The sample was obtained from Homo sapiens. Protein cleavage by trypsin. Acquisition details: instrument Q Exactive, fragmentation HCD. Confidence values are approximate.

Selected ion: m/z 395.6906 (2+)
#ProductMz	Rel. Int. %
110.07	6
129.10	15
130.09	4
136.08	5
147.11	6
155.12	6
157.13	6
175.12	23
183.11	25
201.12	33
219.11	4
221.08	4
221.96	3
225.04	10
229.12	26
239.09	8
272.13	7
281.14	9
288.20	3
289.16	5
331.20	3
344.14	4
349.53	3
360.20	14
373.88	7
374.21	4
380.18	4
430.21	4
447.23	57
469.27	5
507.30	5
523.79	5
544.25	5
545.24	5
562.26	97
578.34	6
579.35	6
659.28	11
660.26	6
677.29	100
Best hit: LDDSANR - 0.99
PTMs: none | Chemical formula: C30H51N11O14 | Calculated monoisotopic mass: 789.3617 Da | Cleavages seen: 6 of 6 | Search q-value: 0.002 | Cleavage: one end was not made by the enzyme
Annotated peaks: y1 (175.12), a2 (201.12), b2 (229.12), y2-NH3 (272.13), y2 (289.16), b3 (344.14), y3 (360.20), y4-NH3 (430.21), y4 (447.23), y5-H2O (544.25), y5-NH3 (545.24), y5 (562.26), y6-H2O (659.28), y6-NH3 (660.26), y6 (677.29)